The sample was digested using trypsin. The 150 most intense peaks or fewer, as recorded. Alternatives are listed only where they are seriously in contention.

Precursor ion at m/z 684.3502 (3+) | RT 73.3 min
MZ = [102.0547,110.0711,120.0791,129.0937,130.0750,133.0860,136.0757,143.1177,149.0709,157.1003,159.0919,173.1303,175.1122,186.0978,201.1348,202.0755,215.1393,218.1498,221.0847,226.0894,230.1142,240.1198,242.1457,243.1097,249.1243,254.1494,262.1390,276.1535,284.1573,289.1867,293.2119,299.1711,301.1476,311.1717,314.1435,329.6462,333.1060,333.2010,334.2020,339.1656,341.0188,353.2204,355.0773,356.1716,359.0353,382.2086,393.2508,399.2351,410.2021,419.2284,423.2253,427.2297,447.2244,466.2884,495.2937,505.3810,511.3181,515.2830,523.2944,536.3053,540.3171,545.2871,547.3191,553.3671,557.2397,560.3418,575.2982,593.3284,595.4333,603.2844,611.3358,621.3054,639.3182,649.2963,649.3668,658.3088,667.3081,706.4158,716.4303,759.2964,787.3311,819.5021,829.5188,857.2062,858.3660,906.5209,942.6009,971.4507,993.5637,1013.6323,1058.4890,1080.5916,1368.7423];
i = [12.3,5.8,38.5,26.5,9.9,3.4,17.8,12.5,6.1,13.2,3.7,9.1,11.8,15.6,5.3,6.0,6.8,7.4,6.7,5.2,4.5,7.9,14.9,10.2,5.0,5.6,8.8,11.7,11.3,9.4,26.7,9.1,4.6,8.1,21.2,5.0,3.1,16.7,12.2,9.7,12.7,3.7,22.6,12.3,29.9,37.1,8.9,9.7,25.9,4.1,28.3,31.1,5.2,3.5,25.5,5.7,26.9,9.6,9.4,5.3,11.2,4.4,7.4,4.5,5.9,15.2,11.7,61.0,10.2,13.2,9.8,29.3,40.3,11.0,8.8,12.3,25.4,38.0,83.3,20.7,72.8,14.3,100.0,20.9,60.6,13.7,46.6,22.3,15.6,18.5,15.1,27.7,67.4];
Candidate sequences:
1) VPANEM(+15.99)EAISSSLLGIFEK [98%]
PTMs: oxidation on M6; Calculated mass: 2050.0293 Da; Error: -0.2 ppm; Share of listed intensity explained: 29%; Bond coverage: 12 of 18; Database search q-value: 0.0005; Residues the ladder does not order: V1-N4, E5-E7, E18-K19
Fragment ions:
y2	276.1535
y3	423.2253
y4	536.3053
y5	593.3284
y6	706.4158
y7	819.5021
y8	906.5209
y9	993.5637
y10	1080.5916
b4	382.2086
b7	787.3311
b8	858.3660
b9	971.4507
b10	1058.4890
internal GIFE	447.2244
E immonium	102.0547
F immonium	120.0791
Likely interfering peptide: LGANAILGVSLAAAK/2 at m/z 684.92, with y2 218.1498, y3 289.1867, b5 427.2297, b6 540.3171, y6 560.3418, y8 716.4303, y9 829.5188, y10 942.6009, y11 1013.6323